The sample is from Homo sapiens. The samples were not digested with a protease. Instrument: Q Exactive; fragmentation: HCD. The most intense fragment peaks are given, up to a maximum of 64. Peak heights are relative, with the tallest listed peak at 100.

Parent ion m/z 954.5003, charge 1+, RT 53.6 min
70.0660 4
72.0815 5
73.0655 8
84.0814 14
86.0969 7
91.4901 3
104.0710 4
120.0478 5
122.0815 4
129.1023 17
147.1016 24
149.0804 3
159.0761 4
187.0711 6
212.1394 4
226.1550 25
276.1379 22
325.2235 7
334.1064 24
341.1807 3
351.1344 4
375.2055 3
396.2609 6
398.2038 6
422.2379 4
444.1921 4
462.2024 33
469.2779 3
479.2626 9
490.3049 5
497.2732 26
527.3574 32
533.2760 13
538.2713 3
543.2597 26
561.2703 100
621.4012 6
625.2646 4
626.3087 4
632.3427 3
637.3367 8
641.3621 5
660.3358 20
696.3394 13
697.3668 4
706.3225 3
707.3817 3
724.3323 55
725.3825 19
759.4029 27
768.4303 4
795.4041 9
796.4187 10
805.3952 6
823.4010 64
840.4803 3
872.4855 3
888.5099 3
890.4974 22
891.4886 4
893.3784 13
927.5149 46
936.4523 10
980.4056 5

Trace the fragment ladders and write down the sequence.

Precursor: m/z 954.5003; charge: 1+; neutral mass: 953.493 Da.

b ions: N-terminus first, starting mass one proton (1.007):
b? 187.0711: +186.0638 = possibly W, or A + D, or E + G (order not shown)
b? 334.1064: +147.0353 = M(+15.99)
b? 462.2024: +128.0960 = K
b? 561.2703: +99.0679 = V
b? 724.3323: +163.0620 = Y
b? 823.4010: +99.0687 = V
End of the b ladder to MH+ - H2O: 113.09 = L/I

Partial sequence: (186.0638 Da)M[+15.9949]KVYVL. Leu and Ile weigh the same, so both are written L.

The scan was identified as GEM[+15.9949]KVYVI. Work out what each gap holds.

186.0638: GE, 186.064 by calculation
Whole peptide: calculated 953.489 Da, measured 953.493.

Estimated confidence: confident, 99%
Fragment matches: 72.0815 (Imm-V) | 84.0814 (Imm-K-NH3) | 86.0969 (Imm-L/I) | 159.0761 (a2) | 187.0711 (b2) | 276.1379 (internal M[+15.9949]K) | 334.1064 (b3) | 375.2055 (internal M[+15.9949]KV) | 398.2038 (b4-CH4SO) | 444.1921 (b4-H2O) | 462.2024 (b4) | 490.3049 (internal KVYV) | 497.2732 (b5-CH4SO) | 533.2760 (a5) | 538.2713 (internal M[+15.9949]KVY) | 543.2597 (b5-H2O) | 561.2703 (b5) | 621.4012 (y5) | 660.3358 (b6-CH4SO) | 696.3394 (a6) | 706.3225 (b6-H2O) | 724.3323 (b6) | 759.4029 (b7-CH4SO) | 768.4303 (y6) | 795.4041 (a7) | 805.3952 (b7-H2O) | 823.4010 (b7) | 890.4974 (p-CH4SO)